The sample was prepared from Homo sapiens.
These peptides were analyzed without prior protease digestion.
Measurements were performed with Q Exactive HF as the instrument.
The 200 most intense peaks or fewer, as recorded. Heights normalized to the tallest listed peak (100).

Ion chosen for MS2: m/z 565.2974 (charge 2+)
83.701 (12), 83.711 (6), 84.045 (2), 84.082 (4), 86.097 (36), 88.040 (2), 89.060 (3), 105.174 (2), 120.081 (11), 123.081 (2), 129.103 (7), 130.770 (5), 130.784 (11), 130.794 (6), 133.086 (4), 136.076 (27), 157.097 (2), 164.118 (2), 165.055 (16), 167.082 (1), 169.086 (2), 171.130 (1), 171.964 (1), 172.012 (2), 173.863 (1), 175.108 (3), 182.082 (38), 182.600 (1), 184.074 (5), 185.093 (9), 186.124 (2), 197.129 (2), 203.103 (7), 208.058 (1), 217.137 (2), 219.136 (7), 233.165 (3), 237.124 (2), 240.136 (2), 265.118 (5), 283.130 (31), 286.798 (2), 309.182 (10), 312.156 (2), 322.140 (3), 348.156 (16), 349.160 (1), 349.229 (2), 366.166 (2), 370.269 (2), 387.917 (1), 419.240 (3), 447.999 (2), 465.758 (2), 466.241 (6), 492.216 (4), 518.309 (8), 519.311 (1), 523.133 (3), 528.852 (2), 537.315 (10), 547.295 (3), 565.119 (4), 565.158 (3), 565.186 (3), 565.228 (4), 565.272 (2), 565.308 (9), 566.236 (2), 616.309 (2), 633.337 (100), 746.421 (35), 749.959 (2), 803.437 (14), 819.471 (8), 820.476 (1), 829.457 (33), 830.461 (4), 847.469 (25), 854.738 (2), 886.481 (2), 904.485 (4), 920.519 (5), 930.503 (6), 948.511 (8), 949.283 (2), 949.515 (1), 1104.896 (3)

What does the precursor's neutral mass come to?
The value is 1128.580 Da, the product of (m/z − 1.00728) and 2.

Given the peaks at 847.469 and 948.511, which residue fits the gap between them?
Observed 101.042, residue mass 101.048, matched to threonine (T).

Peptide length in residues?
It has 9 residues.

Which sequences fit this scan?
RVYVDITTY [almost certain]

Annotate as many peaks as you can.
86.097 imm. L/I, 88.040 imm. D, 136.076 imm. Y, 175.108 internal-TT-CO, 182.082 y1, 185.093 internal-TT-H2O, 203.103 internal-TT, 265.118 y2-H2O, 283.130 y2, 366.166 y3-H2O, 419.240 b3, 465.758 b8-H2O(2+), 518.309 b4, 519.311 b4 13C, 616.309 b5-NH3, 633.337 b5, 746.421 b6, 819.471 a7, 820.476 a7 13C, 829.457 b7-H2O, 830.461 b7-H2O 13C, 847.469 b7, 920.519 a8, 930.503 b8-H2O, 948.511 b8, 949.515 b8 13C